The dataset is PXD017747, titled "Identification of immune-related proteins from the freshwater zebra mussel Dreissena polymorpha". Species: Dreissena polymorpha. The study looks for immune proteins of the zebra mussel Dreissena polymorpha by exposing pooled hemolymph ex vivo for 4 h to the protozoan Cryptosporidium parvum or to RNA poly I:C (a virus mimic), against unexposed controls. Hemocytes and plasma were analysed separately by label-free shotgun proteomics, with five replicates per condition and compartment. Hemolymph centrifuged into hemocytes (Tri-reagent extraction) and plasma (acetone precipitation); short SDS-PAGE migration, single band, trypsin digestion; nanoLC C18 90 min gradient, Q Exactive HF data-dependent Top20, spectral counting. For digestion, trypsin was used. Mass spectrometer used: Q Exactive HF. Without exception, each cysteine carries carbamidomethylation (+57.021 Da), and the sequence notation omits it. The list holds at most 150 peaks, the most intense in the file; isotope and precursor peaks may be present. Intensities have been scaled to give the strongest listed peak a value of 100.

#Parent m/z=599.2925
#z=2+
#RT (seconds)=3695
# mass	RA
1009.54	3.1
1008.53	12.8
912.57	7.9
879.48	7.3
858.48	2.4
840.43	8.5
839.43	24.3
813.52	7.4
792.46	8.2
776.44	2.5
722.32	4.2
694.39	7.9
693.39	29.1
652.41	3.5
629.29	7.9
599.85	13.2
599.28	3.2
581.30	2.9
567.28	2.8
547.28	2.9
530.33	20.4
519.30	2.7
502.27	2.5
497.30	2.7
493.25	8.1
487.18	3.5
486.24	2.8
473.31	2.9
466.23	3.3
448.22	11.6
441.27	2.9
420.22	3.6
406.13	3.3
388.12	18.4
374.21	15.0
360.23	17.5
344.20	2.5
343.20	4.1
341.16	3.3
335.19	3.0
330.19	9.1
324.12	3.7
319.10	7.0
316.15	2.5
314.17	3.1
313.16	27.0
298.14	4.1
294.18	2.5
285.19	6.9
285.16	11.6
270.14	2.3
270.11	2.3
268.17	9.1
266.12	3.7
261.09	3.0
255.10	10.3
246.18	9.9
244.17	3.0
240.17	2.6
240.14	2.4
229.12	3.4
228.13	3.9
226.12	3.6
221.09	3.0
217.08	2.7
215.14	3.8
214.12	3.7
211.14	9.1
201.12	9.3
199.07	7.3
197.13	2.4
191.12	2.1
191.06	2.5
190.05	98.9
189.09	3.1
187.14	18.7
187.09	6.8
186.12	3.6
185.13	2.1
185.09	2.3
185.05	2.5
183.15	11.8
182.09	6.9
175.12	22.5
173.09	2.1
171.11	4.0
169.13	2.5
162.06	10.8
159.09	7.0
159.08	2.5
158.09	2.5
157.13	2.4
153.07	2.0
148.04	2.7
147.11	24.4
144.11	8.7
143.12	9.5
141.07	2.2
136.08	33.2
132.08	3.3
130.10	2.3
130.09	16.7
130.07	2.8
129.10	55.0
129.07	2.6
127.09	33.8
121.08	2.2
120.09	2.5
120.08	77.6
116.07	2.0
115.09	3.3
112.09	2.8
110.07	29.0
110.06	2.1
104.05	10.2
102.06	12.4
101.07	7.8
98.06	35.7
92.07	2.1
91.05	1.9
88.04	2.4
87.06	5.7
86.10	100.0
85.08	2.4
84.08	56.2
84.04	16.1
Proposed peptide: (+42.01)-M(+15.99)ESVYGINVK (confidence 99%)
Mods: acetylation on the N-terminus and oxidation on M1
Elemental formula: C52H84N12O18S
Monoisotopic mass: 1196.5747 Da
Bonds covered: 9 of 9
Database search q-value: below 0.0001
Protein: Hyaluronan/mRNA-binding protein domain-containing protein (DPMN_092745, A0A9D4R0C1)
Position in protein: 1-10
Taxon: Dreissena polymorpha
Order not shown by the fragments: none
Annotation: 84.04 = immonium E-H2O; 84.08 = immonium K-NH3; 85.08 = immonium K-NH3 isotope; 86.10 = immonium L/I; 87.06 = immonium N; 102.06 = immonium E; 104.05 = immonium M; 129.10 = y1-H2O; 130.09 = y1-NH3; 130.10 = y1-H2O isotope; 136.08 = immonium Y; 147.11 = y1; 162.06 = a1; 190.05 = b1; 191.06 = b1 isotope; 246.18 = y2; 255.10 = b2-CH4SO; 285.16 = int GIN; 298.14 = int ESV-H2O; 316.15 = int ESV; 319.10 = b2; 343.20 = y3-NH3; 360.23 = y3; 388.12 = b3-H2O; 406.13 = b3; 448.22 = int YGIN; 473.31 = y4; 487.18 = b4-H2O; 530.33 = y5; 693.39 = y6; 694.39 = y6 isotope; 792.46 = y7; 879.48 = y8; 1008.53 = y9